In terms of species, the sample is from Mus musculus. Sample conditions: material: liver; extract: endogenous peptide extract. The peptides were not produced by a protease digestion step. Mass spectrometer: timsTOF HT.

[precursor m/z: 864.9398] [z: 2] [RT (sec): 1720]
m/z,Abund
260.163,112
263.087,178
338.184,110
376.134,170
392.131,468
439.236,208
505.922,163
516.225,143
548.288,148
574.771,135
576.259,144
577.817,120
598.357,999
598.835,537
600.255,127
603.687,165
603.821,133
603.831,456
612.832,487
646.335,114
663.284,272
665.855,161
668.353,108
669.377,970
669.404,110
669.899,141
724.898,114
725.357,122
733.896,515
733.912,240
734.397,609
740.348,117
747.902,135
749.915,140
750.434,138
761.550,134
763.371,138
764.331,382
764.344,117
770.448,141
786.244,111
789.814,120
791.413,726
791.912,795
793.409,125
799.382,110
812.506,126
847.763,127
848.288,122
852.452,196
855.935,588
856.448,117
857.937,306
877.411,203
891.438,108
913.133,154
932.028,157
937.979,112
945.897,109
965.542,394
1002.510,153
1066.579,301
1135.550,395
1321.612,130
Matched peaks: y2 +DE (263.087), y3 +E (392.131), y5 +AL (576.259), y6 +S (663.284), y7 +T (764.331), y8 +L (877.411), b3 +SHL (338.184), b4 +T (439.236), b8 (852.452), b9 +L (965.542), b10 +T (1066.579), b12²⁺ +SA (612.832), b13²⁺ +L (669.377), b14²⁺ +E (733.896), b15²⁺ +D (791.413), b12-H2O²⁺ (603.831), b14-H2O²⁺ (724.898), prec-H2O²⁺ (855.935), b14²⁺ isotope (734.397), b15²⁺ isotope (791.912)
ID: SHLTDKGILTSALEDE
How sure: 99%
Close rivals: nothing close
Modified residues: none
Protein match: Phosphatidate cytidylyltransferase 2 (Cds2, Q99L43)
Species: Mus musculus
Measured neutral mass: 1727.865 Da